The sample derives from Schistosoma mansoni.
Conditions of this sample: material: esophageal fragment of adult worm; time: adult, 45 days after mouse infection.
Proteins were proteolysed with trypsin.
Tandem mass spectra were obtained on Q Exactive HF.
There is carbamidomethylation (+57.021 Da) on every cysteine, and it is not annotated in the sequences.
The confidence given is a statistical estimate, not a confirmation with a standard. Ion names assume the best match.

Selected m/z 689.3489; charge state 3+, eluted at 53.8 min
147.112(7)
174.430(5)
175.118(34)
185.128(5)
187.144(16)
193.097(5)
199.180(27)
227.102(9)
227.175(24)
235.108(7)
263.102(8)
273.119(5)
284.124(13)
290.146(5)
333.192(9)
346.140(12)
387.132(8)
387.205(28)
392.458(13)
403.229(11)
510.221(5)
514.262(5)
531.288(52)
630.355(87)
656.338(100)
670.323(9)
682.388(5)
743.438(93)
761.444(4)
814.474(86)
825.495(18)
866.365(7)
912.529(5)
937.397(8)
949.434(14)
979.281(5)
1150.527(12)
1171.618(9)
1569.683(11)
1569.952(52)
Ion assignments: 175.118 -> y1 | 290.146 -> y2 | 403.229 -> y3 | 531.288 -> y4 | 630.355 -> y5 | 743.438 -> y6 | 814.474 -> y7 | 227.175 -> b2 | 387.205 -> b3 | 670.323 -> b6 | 273.119 -> y2-NH3 | 514.262 -> y4-NH3 | 199.180 -> a2 | 185.128 -> internal-AL | 227.102 -> internal-PE | 284.124 -> internal-PEG | 387.132 -> internal-CPE | 510.221 -> internal-PEGPE
Proposed sequence: LICPEGPEGGNQALVQIDR
Conf.: 99%
PTMs: only the fixed ones
Monoisotopic mass: 2065.0262 Da
Mass error: -0.7 ppm
Intensity explained: 60%
Bonds covered: 10 of 18
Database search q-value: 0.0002
Precursor neutral mass: 2065.025 Da